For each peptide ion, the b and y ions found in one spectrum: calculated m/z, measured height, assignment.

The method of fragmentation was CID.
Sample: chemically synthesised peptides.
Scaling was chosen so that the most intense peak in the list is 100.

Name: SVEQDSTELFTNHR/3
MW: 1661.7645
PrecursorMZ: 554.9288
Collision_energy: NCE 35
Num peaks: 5
187.11 4 b2
527.27 1 y4
610.29 7 y10++
674.34 13 y5
738.84 100 y12++

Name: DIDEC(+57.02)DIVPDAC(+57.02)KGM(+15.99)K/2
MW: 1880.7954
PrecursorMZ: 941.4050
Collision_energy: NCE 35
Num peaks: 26
344.15 1 b3
351.17 2 y3
473.19 3 b4
479.26 2 y4
567.79 1 y10++
633.22 6 b5
639.30 4 y5
705.31 6 y12++
710.33 17 y6
748.25 10 b6
769.84 12 y13++
794.83 4 b14++
825.36 3 y7
827.35 25 y14++
861.33 19 b7
868.35 4 b15++
883.89 17 y15++
922.41 100 y8
960.40 18 b8
1021.48 24 y9
1134.56 9 y10
1172.48 2 b10
1243.51 1 b11
1249.59 5 y11
1409.62 2 y12
1735.70 1 b15

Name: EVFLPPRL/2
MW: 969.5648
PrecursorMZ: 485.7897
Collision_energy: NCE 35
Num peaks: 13
229.12 44 b2
241.66 26 y4++
288.20 71 y2
298.20 9 y5++
371.73 24 y6++
376.19 85 b3
385.26 26 y3
420.24 3 b7++
421.27 9 y7++
482.31 53 y4
595.39 44 y5
742.46 100 y6
841.53 6 y7

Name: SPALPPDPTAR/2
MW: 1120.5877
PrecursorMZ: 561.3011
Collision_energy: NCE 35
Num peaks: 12
185.09 2 b2
256.13 15 b3
369.21 34 b4
377.20 14 y7++
433.74 1 y8++
444.26 7 y4
466.27 1 b5
656.34 3 y6
678.35 3 b7
753.39 100 y7
866.47 2 y8
937.51 1 y9

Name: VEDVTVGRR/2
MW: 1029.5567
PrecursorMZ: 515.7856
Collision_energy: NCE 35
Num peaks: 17
175.12 14 y1
229.12 5 b2
244.16 3 y4++
294.68 7 y5++
344.15 100 b3
388.24 6 y3
401.73 62 y7++
443.21 3 b4
466.25 8 y8++
487.31 9 y4
544.26 2 b5
588.36 7 y5
643.33 2 b6
687.43 2 y6
700.35 1 b7
802.45 2 y7
856.45 9 b8

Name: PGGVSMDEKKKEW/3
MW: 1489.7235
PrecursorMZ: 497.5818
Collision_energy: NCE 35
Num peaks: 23
155.08 2 b2
205.10 4 y1
212.10 2 b3
311.17 4 b4
334.14 3 y2
359.72 9 y5++
398.20 3 b5
424.24 29 y6++
451.21 6 b9++
462.23 17 y3
481.75 5 y7++
515.26 3 b10++
529.24 2 b6
547.27 2 y8++
579.30 10 b11++
590.33 20 y4
640.32 4 y10++
644.27 35 b7
668.83 19 y11++
697.34 100 y12++
718.42 2 y5
773.31 2 b8
847.47 2 y6

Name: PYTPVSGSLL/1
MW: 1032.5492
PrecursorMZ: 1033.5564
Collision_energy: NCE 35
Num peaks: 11
362.17 6 b3
476.27 6 y5
558.29 31 b5
575.34 6 y6
645.32 12 b6
672.39 96 y7
702.35 14 b7
773.44 29 y8
789.38 17 b8
902.46 100 b9
936.50 7 y9

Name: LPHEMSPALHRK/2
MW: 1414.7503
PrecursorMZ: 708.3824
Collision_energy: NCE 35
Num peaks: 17
348.20 1 b3
440.27 2 y3
477.25 2 b4
534.78 2 y9++
553.36 1 y4
603.31 100 y10++
608.29 3 b5
635.33 6 b11++
651.84 13 y11++
695.32 2 b6
721.45 7 y6
808.48 8 y7
939.52 12 y8
976.49 2 b9
1068.56 7 y9
1113.55 1 b10
1205.62 3 y10

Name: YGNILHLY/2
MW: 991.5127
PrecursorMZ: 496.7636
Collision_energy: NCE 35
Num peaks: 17
182.08 14 y1
221.09 22 b2
295.17 14 y2
335.14 35 b3
349.68 3 b6++
386.72 3 y6++
406.23 7 b7++
415.23 2 y7++
432.22 46 y3
448.22 31 b4
545.31 100 y4
561.30 13 b5
658.39 31 y5
698.36 19 b6
772.44 43 y6
811.45 26 b7
829.46 28 y7

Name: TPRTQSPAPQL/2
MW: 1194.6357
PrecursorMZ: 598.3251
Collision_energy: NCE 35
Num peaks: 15
260.16 2 y2
355.21 3 b3
357.21 70 y3
420.22 1 b8++
428.25 2 y4
468.75 1 b9++
525.30 20 y5
532.78 52 b10++
547.80 2 y10++
584.32 12 b5
612.34 8 y6
671.35 24 b6
839.44 100 b8
841.44 4 y8
936.49 1 b9

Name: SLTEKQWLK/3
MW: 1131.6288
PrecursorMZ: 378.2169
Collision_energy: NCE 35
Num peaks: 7
201.12 10 b2
351.72 1 y5++
416.24 2 y6++
446.28 2 y3
466.76 100 y7++
493.77 1 b8++
523.31 2 y8++

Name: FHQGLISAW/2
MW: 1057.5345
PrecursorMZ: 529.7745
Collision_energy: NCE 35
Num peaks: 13
205.10 68 y1
276.13 18 y2
285.13 4 b2
363.17 25 y3
413.19 7 b3
427.73 11 b8++
476.25 20 y4
583.30 21 b5
589.33 1 y5
696.38 69 b6
774.41 5 y7
783.41 23 b7
854.45 100 b8

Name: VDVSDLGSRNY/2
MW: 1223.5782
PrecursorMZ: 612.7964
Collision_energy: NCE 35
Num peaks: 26
182.08 4 y1
215.10 9 b2
296.12 14 y2
314.17 11 b3
355.19 1 y6++
401.20 7 b4
412.70 2 y7++
452.23 18 y3
456.21 2 y8++
465.24 13 b9++
505.75 26 y9++
516.23 18 b5
522.26 72 b10++
539.26 34 y4
563.26 1 y10++
596.28 100 y5
629.31 28 b6
686.34 13 b7
709.36 35 y6
773.37 5 b8
824.39 24 y7
911.42 45 y8
929.47 38 b9
1010.49 15 y9
1043.51 18 b10
1125.52 3 y10

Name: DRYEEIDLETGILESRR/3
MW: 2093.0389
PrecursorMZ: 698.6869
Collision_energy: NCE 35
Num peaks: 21
209.63 1 y3++
331.22 1 y2
415.75 1 y7++
418.25 2 y3
466.27 15 y8++
530.79 3 y9++
547.29 1 y4
564.24 4 b4
587.33 25 y10++
644.85 4 y11++
660.38 100 y5
693.28 3 b5
765.91 7 y13++
806.37 5 b6
830.48 5 y7
911.96 14 y15++
921.39 18 b7
960.47 8 b16++
1034.48 2 b8
1163.52 4 b9
1321.59 1 b11